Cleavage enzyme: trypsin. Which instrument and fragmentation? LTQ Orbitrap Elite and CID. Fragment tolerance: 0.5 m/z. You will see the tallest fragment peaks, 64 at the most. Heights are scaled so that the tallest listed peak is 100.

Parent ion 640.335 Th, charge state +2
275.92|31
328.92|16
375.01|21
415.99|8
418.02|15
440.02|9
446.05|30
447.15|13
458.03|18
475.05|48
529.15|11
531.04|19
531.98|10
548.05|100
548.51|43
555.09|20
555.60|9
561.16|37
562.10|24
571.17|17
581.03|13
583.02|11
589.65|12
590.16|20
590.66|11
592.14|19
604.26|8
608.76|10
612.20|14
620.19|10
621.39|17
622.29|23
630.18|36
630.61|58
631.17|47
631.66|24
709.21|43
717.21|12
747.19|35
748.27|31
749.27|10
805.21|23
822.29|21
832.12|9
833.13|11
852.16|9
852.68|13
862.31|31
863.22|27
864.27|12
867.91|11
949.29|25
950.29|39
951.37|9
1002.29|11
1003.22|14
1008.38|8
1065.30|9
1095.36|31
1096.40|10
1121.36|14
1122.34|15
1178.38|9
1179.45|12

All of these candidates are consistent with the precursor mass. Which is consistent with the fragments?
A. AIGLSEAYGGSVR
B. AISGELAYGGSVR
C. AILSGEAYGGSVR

Which one? B, AISGELAYGGSVR.

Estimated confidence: confident, 99%
Fragment annotation: y11++ at 548.05, y5 at 475.05, precursor-H2O++ at 631.17, y7 at 709.21, b9 at 862.31, y11 at 1095.36, b8 at 805.21, y8 at 822.29, b5 at 458.03, b6 at 571.17, b4 at 328.92, y4 at 418.02, y6-H2O at 620.19, y11 M+1 at 1096.40, b5-H2O at 440.02, y9 at 951.37, y10 at 1008.38